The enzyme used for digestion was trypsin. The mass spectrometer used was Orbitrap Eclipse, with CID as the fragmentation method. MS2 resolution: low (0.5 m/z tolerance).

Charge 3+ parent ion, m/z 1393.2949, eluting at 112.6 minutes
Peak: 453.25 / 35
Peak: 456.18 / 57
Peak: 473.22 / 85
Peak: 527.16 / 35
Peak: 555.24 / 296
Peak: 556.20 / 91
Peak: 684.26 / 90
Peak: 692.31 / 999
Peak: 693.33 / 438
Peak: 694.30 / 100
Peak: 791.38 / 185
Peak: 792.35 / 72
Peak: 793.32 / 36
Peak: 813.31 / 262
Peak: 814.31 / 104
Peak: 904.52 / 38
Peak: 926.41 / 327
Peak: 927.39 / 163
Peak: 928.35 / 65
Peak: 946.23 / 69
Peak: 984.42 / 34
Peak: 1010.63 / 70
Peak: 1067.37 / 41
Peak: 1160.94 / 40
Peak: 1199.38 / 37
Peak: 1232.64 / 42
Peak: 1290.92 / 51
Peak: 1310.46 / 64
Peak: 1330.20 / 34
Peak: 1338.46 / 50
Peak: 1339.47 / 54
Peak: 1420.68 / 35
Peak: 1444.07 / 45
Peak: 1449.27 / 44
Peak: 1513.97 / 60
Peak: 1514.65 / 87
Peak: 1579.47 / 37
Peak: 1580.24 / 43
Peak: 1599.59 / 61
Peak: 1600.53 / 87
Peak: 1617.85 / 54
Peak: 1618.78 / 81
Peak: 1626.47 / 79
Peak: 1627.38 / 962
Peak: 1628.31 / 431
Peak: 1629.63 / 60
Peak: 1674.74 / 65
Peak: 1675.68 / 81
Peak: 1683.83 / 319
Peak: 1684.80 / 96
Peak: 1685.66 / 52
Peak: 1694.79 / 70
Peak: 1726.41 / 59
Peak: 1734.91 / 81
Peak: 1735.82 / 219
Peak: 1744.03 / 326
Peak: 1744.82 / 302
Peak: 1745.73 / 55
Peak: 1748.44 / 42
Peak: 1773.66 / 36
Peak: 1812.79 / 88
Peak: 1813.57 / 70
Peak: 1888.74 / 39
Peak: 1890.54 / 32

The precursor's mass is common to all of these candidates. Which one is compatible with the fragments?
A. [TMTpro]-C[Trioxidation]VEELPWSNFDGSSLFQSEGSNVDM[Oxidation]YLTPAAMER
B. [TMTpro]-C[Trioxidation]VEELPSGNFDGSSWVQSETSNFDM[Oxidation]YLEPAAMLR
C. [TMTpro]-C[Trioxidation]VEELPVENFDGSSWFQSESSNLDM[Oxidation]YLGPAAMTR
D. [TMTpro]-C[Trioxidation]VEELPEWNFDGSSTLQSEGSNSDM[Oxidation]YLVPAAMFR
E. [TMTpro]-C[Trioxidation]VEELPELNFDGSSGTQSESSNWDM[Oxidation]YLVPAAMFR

Option D: [TMTpro]-C[Trioxidation]VEELPEWNFDGSSTLQSEGSNSDM[Oxidation]YLVPAAMFR.

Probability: 90%
Assignments:
453.25	y3+
456.18	b1+
527.16	a2+
555.24	b2+
556.20	b2+ iso1
684.26	b3+
692.31	y6+
693.33	y6+ iso1
791.38	y7+
792.35	y7+ iso1
813.31	b4+
814.31	b4+ iso1
904.52	y8+
926.41	b5+
927.39	b5+ iso1
1232.64	y23++
1338.46	b8+
1420.68	y26++
1674.74	y15+
1675.68	y15+ iso1
1734.91	b28-H2O++
1744.03	b28++
1812.79	y32++